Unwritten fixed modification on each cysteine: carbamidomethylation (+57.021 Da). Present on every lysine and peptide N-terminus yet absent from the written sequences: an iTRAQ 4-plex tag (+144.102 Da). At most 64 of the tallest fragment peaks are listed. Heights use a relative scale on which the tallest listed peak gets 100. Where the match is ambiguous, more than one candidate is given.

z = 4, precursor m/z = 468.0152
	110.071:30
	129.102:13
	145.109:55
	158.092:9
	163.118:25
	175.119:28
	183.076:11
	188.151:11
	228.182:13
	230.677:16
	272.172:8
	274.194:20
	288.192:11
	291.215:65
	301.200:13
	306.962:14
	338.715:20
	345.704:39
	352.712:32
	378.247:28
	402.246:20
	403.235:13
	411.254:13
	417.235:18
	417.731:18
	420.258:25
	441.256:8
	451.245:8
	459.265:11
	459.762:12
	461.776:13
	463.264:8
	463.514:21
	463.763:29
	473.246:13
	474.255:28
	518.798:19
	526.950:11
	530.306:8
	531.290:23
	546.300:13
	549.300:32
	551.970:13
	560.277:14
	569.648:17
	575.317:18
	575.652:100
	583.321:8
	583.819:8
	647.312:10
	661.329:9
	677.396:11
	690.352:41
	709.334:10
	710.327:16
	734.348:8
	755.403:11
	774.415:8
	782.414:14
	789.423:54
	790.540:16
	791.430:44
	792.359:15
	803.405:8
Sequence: AKSEENTKEEK
Est. probability: 0.99
Could also be: none found
Modified residues: only the fixed ones
Precursor error: -1.1 ppm
Share of listed intensity explained: 37%
Cleavages seen: 9 of 10
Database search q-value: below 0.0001
Source protein: Hsc70-interacting protein (St13, Q99L47)
Position in protein: 49-59
Measured neutral mass: 1868.032 Da
Order taken from the database: K2-S3
Assigned peaks:
145.109	intact tag
188.151	a1
288.192	b3++
291.215	y1
352.712	b4++
402.246	y2-H2O
403.235	y2-NH3
411.254	y4++
417.235	b5++
420.258	y2
461.776	y5++
463.514	prec-H2O++++
463.763	prec-NH3++++
474.255	b6++
518.798	y6++
526.950	b10+++
531.290	y3-H2O
549.300	y3
551.970	y10+++
583.321	y7++
583.819	y7++ isotope

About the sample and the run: Biological source: Mus musculus. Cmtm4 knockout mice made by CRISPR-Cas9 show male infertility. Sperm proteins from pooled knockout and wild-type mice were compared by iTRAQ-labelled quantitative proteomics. The enzyme used for digestion was trypsin. The mass spectrometer used for acquisition was Q Exactive.